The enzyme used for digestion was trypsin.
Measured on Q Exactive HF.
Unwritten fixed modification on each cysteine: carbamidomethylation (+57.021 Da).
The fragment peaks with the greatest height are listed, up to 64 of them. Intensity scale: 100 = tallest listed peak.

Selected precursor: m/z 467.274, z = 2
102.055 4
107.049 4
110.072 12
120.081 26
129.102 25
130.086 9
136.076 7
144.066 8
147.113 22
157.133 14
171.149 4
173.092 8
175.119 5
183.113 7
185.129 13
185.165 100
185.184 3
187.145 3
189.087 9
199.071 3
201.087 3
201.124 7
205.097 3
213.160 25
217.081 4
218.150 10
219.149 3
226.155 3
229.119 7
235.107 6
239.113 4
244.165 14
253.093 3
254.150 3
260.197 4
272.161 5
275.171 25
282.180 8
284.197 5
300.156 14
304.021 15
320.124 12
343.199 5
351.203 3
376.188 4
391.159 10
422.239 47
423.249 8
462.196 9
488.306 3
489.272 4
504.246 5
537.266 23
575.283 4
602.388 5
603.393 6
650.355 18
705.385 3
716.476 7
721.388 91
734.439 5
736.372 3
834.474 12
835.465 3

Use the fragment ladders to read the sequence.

Precursor m/z 467.274, charge 2+, neutral mass 932.533 Da.

In the y series, reading runs from the C-terminus and begins at water plus a proton (19.018):
y1 147.113: +128.095 = K
y2 218.150: +71.037 = A
y3 275.171: +57.021 = G
y4 422.239: +147.068 = F
y5 537.266: +115.027 = D
y6 650.355: +113.089 = L/I
y7 721.388: +71.033 = A
y8 834.474: +113.086 = L/I
Spacing between the final y ion and MH+: 99.07 = V

b-ion ladder, read starting at the N-terminus, from a single proton (1.007):
b2 213.160: +212.153 = perhaps L/I + V (order unknown)
b3 284.197: +71.037 = A

Result: VIAIDFGAK, 932.533 Da (calculated). The ladders do not distinguish L from I.

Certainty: 0.99
Peak identities:
m/z 120.081: imm. F
m/z 129.102: y1-H2O+
m/z 130.086: y1-NH3+
m/z 147.113: y1+
m/z 157.133: internal-IA-CO
m/z 185.129: internal-IA
m/z 185.165: a2+
m/z 201.124: y2-NH3+
m/z 205.097: internal-FG
m/z 213.160: b2+
m/z 218.150: y2+
m/z 229.119: internal-ID
m/z 275.171: y3+
m/z 284.197: b3+
m/z 300.156: internal-AID
m/z 320.124: internal-DFG
m/z 376.188: internal-IDF
m/z 391.159: internal-DFGA
m/z 422.239: y4+
m/z 537.266: y5+
m/z 650.355: y6+
m/z 721.388: y7+
m/z 834.474: y8+